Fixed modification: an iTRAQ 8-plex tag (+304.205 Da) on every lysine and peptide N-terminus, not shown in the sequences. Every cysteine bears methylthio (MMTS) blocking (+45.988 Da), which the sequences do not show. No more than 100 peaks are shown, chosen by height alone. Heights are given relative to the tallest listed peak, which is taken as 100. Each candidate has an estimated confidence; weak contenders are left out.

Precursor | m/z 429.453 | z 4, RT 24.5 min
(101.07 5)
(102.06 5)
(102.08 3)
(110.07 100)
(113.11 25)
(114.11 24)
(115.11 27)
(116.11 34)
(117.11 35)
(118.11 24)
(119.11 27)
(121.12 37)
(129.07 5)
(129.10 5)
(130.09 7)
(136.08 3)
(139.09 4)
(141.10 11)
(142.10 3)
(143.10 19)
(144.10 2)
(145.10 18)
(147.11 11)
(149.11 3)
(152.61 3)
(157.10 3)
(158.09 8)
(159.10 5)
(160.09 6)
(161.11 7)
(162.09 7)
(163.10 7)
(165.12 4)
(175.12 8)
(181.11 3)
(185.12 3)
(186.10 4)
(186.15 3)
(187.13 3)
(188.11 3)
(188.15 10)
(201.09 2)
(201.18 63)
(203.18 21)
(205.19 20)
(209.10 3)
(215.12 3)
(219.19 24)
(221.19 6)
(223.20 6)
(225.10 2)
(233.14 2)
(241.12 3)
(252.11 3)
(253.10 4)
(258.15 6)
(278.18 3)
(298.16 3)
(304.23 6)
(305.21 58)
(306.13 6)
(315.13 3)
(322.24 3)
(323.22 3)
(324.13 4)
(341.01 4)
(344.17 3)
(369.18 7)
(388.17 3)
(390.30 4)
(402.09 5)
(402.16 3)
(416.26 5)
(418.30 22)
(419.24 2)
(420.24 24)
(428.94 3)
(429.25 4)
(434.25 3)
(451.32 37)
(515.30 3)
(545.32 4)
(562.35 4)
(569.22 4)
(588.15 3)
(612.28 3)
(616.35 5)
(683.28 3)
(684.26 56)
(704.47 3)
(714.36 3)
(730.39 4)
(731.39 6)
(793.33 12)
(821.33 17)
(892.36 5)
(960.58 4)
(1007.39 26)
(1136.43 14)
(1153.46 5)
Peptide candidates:
- DCDHADEQK, 0.99
Modified residues: only the fixed ones; Theoretical neutral mass: 1713.7912 Da; Intensity explained: 56%; Bonds covered: 7 of 8; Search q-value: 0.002; Observed mass: 1713.783 Da
Assigned peaks: imm(Q) at 101.07, imm(E) at 102.06, imm(H) at 110.07, reporter ion at 113.11, reporter ion at 114.11, reporter ion at 115.11, reporter ion at 116.11, reporter ion at 117.11, reporter ion at 118.11, reporter ion at 119.11, reporter ion at 121.12, tag ion at 305.21, internal-DHA at 324.13, internal-CDH at 402.09, b4-H2O++ at 402.16, b1 at 420.24, y1 at 451.32, y2-NH3 at 562.35, b3 at 684.26, a4 at 793.33, b4 at 821.33, b5 at 892.36, b6 at 1007.39, b7 at 1136.43

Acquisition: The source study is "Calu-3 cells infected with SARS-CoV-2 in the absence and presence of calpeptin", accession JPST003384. The sample comes from Homo sapiens. Sample details: strain: Calu-3; material: cells. Proteolytic enzyme: trypsin. Acquisition was done on TripleTOF 5600.